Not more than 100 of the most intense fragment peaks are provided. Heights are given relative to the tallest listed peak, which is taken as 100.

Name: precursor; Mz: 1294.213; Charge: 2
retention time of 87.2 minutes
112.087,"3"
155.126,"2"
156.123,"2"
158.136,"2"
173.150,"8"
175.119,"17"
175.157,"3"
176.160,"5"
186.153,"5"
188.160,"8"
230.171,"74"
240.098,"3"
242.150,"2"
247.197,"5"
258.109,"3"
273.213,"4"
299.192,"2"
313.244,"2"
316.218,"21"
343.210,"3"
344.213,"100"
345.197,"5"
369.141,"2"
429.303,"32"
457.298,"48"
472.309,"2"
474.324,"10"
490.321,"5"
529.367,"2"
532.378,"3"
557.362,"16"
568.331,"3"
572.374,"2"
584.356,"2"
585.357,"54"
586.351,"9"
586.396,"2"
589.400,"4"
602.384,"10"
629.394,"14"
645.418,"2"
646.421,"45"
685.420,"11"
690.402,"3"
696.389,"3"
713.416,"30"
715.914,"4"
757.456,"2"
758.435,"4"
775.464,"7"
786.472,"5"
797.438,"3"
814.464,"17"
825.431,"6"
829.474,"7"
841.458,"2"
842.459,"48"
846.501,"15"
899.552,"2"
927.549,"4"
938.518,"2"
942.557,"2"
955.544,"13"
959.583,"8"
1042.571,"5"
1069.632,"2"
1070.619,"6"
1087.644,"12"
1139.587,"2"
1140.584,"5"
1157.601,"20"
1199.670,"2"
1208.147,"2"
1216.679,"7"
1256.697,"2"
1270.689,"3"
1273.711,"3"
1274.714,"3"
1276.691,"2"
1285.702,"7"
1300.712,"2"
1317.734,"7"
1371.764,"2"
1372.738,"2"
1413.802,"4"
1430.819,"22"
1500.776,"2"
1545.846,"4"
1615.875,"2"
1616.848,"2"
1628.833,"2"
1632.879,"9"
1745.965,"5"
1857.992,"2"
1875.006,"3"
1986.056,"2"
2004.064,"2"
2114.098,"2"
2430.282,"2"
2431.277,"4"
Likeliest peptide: [+229.1629]-NLQQEISDLTEQIAEGGK[+229.1629]R - 99%
Chemical formula: C104[13C]8H189N29[15N]2O38 | Theoretical neutral mass: 2586.4019 Da | Backbone bonds with an ion: 18 of 18
Peak annotations: 112.087: imm. R-NH3, 175.119: y1+, 230.171: cleaved tag, 240.098: int. QE-H2O, 242.150: int. LQ, 258.109: int. QE, 316.218: a1+, 344.213: b1+, 429.303: a2+, 457.298: b2+, 472.309: int. GGK[+229.1629], 532.378: y2+, 557.362: a3+, 568.331: b3-NH3+, 572.374: y3-NH3+, 585.357: b3+, 589.400: y3+, 629.394: y4-NH3+, 646.421: y4+, 685.420: a4+, 696.389: b4-NH3+, 713.416: b4+, 715.914: y11++, 757.456: y5-H2O+, 758.435: y5-NH3+, 775.464: y5+, 814.464: a5+, 825.431: b5-NH3+, 829.474: y6-NH3+, 842.459: b5+, 846.501: y6+, 927.549: a6+, 938.518: b6-NH3+, 942.557: y7-NH3+, 955.544: b6+, 959.583: y7+, 1042.571: b7+, 1069.632: y8-H2O+, 1070.619: y8-NH3+, 1087.644: y8+, 1139.587: b8-H2O+, 1140.584: b8-NH3+, 1157.601: b8+, 1199.670: y9-NH3+, 1216.679: y9+, 1270.689: b9+, 1285.702: prec-NH3++, 1300.712: y10-NH3+, 1317.734: y10+, 1413.802: y11-NH3+, 1430.819: y11+, 1500.776: b11+, 1545.846: y12+, 1628.833: b12+, 1632.879: y13+, 1745.965: y14+, 1857.992: y15-NH3+, 1875.006: y15+, 2114.098: y17-NH3+

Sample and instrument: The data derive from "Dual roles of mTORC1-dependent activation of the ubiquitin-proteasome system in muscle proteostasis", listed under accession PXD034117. Material from Mus musculus was analysed. The sample: material: skeletal muscle. Proteins were subjected to digestion with trypsin. The data come from Q Exactive HF.